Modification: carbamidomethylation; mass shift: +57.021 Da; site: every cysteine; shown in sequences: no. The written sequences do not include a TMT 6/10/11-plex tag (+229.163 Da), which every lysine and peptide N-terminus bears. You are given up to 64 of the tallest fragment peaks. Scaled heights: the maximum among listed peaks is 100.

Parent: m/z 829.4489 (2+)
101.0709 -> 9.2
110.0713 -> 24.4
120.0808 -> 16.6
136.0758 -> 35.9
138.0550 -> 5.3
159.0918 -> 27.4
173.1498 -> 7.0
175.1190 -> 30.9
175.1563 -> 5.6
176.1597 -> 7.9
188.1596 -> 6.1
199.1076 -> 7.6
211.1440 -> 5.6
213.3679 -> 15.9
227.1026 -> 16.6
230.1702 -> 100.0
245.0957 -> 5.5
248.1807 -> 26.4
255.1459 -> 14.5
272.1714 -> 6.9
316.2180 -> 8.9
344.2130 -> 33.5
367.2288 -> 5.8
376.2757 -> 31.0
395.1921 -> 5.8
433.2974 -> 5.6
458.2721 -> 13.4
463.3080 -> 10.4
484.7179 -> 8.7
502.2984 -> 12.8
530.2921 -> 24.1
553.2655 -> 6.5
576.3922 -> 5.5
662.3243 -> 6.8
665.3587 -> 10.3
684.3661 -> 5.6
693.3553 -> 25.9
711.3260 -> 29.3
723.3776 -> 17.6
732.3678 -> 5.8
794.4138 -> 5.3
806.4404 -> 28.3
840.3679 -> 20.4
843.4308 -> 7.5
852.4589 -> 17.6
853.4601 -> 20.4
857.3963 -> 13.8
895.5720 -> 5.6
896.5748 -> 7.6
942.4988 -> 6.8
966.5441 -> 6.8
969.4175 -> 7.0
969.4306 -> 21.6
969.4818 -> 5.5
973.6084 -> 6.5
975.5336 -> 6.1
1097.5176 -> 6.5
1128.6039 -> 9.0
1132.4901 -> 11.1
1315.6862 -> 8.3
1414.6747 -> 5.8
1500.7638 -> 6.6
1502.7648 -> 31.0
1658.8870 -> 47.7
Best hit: NWYLPAPEVSPR, 99%
Elemental formula: C75[13C]4H117N18[15N]O20
Calculated mass: 1656.8827 Da
Mass error: +0.3 ppm
Cleavages seen: 8 of 11
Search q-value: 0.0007
Species: Homo sapiens
Precursor neutral mass: 1656.883 Da
Residues whose order the peaks leave open: P5-A6, P7-E8, V9-S10
Annotated peaks:
101.0709 -> 9.2 [unassigned]
110.0713 -> 24.4 [unassigned]
120.0808 -> 16.6 [unassigned]
136.0758 -> 35.9 [imm Y]
138.0550 -> 5.3 [unassigned]
159.0918 -> 27.4 [imm W]
173.1498 -> 7.0 [unassigned]
175.1190 -> 30.9 [y1+]
175.1563 -> 5.6 [unassigned]
176.1597 -> 7.9 [unassigned]
188.1596 -> 6.1 [unassigned]
199.1076 -> 7.6 [unassigned]
211.1440 -> 5.6 [unassigned]
213.3679 -> 15.9 [unassigned]
227.1026 -> 16.6 [unassigned]
230.1702 -> 100.0 [cleaved tag]
245.0957 -> 5.5 [unassigned]
248.1807 -> 26.4 [unassigned]
255.1459 -> 14.5 [y2-NH3+]
272.1714 -> 6.9 [y2+]
316.2180 -> 8.9 [a1+]
344.2130 -> 33.5 [b1+]
367.2288 -> 5.8 [unassigned]
376.2757 -> 31.0 [unassigned]
395.1921 -> 5.8 [int(PAPE)]
433.2974 -> 5.6 [unassigned]
458.2721 -> 13.4 [y4+]
463.3080 -> 10.4 [unassigned]
484.7179 -> 8.7 [unassigned]
502.2984 -> 12.8 [a2+]
530.2921 -> 24.1 [b2+]
553.2655 -> 6.5 [unassigned]
576.3922 -> 5.5 [unassigned]
662.3243 -> 6.8 [unassigned]
665.3587 -> 10.3 [a3+]
684.3661 -> 5.6 [y6+]
693.3553 -> 25.9 [b3+]
711.3260 -> 29.3 [unassigned]
723.3776 -> 17.6 [unassigned]
732.3678 -> 5.8 [unassigned]
794.4138 -> 5.3 [unassigned]
806.4404 -> 28.3 [b4+]
840.3679 -> 20.4 [unassigned]
843.4308 -> 7.5 [unassigned]
852.4589 -> 17.6 [y8+]
853.4601 -> 20.4 [unassigned]
857.3963 -> 13.8 [unassigned]
895.5720 -> 5.6 [unassigned]
896.5748 -> 7.6 [unassigned]
942.4988 -> 6.8 [unassigned]
966.5441 -> 6.8 [unassigned]
969.4175 -> 7.0 [unassigned]
969.4306 -> 21.6 [unassigned]
969.4818 -> 5.5 [unassigned]
973.6084 -> 6.5 [unassigned]
975.5336 -> 6.1 [unassigned]
1097.5176 -> 6.5 [unassigned]
1128.6039 -> 9.0 [y10+]
1132.4901 -> 11.1 [unassigned]
1315.6862 -> 8.3 [unassigned]
1414.6747 -> 5.8 [unassigned]
1500.7638 -> 6.6 [unassigned]
1502.7648 -> 31.0 [unassigned]
1658.8870 -> 47.7 [unassigned]

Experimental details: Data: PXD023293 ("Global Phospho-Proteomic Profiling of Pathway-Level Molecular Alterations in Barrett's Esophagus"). Taxon: Homo sapiens. Sample conditions: material: esophageal biopsy; multiplexed: Barrett's esophagus, paired adjacent normal and non-Barrett's control biopsies. The sample was digested using trypsin. Instrument for these spectra: Q Exactive HF-X. Fragment peaks have been charge-reduced to 1+ wherever their charge could be determined.